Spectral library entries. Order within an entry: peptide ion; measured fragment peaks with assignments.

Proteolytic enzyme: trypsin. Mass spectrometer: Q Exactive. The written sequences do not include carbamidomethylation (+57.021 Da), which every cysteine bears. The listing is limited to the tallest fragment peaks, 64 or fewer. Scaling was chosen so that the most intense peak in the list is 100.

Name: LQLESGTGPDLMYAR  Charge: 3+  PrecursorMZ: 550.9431
m_z:101.071 height:10 ion:Imm-Q / m_z:102.055 height:16 ion:Imm-E / m_z:104.053 height:10 ion:Imm-M / m_z:110.072 height:38 / m_z:112.087 height:7 ion:Imm-R-NH3 / m_z:115.086 height:8 / m_z:116.070 height:10 / m_z:120.081 height:95 /
m_z:127.086 height:21 / m_z:129.102 height:42 / m_z:131.081 height:11 / m_z:131.117 height:24 / m_z:136.076 height:85 ion:Imm-Y / m_z:143.118 height:12 / m_z:147.112 height:21 / m_z:153.102 height:13 /
m_z:157.133 height:21 / m_z:158.091 height:6 ion:y1-NH3 / m_z:159.076 height:8 / m_z:171.077 height:7 / m_z:171.112 height:8 / m_z:175.119 height:100 ion:y1 / m_z:185.091 height:8 / m_z:185.164 height:29 /
m_z:187.070 height:10 / m_z:187.143 height:6 / m_z:197.127 height:17 / m_z:201.106 height:16 / m_z:201.123 height:39 / m_z:207.112 height:28 / m_z:213.086 height:35 / m_z:215.138 height:23 /
m_z:229.098 height:7 / m_z:229.117 height:17 / m_z:235.106 height:7 / m_z:242.150 height:50 ion:b2 / m_z:243.133 height:13 / m_z:246.154 height:8 ion:y2 / m_z:259.165 height:15 / m_z:270.108 height:19 ion:internal GPD /
m_z:326.170 height:11 ion:internal PDL / m_z:392.193 height:9 ion:y3-NH3 / m_z:403.228 height:29 / m_z:409.217 height:34 ion:y3 / m_z:442.302 height:24 / m_z:444.745 height:22 / m_z:472.236 height:30 / m_z:474.263 height:13 /
m_z:511.214 height:7 / m_z:514.784 height:35 / m_z:528.786 height:7 / m_z:540.261 height:74 ion:y4 / m_z:549.317 height:7 / m_z:561.299 height:61 / m_z:565.288 height:8 / m_z:569.329 height:14 /
m_z:613.834 height:14 / m_z:643.306 height:9 / m_z:653.337 height:62 ion:y5 / m_z:660.389 height:12 / m_z:768.367 height:52 ion:y6 / m_z:865.421 height:14 ion:y7 / m_z:888.479 height:11 / m_z:943.473 height:10
Confidence: confident